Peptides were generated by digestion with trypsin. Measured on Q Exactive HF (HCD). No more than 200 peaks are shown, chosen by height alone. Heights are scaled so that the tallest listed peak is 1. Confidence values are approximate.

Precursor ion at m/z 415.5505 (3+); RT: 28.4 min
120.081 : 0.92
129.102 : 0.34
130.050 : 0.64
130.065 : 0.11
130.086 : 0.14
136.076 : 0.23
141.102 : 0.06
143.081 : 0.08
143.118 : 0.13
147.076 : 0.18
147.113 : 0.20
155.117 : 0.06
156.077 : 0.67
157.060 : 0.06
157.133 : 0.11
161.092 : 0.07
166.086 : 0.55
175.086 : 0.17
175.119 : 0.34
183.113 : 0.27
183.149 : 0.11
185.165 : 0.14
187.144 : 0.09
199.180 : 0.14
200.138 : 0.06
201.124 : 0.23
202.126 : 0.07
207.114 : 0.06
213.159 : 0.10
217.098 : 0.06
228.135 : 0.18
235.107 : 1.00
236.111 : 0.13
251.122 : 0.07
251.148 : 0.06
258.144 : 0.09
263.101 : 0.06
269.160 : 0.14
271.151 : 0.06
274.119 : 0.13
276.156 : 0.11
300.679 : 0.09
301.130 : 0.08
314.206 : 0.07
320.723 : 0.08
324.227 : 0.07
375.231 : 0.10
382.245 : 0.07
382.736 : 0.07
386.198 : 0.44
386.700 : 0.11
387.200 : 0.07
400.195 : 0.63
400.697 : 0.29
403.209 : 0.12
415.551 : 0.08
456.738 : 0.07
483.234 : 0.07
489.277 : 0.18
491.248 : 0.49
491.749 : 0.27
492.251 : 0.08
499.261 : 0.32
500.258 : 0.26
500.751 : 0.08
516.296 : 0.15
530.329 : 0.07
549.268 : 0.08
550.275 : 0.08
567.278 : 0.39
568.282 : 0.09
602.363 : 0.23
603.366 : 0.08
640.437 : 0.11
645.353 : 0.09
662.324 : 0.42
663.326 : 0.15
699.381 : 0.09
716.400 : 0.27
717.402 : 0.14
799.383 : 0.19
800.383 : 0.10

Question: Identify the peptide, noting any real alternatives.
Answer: NRLDYHISVQ
Match probability: 99%

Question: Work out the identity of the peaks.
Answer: y1-NH3 at 130.050, imm Y at 136.076, y1 at 147.076, y2-H2O at 228.135, b2 at 271.151, b6++ at 400.195, b6++ 13C at 400.697, prec+++ at 415.551, b7++ at 456.738, b8-H2O++ at 491.248, b8-H2O++ 13C at 491.749, b8-H2O++ 13C2 at 492.251, b4 at 499.261, b8++ at 500.258, b5 at 662.324, b5 13C at 663.326, b6 at 799.383, b6 13C at 800.383

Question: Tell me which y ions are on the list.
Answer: y1.

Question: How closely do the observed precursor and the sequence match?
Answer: Calculation gives m/z 415.5509, hence an error of -1.0 ppm.

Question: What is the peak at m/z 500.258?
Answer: The peak at m/z 500.258 is b8++: the first 8 residues (NRLDYHIS), charge 2+.

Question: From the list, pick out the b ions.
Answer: b2, b4, b5, b6, b7 and b8.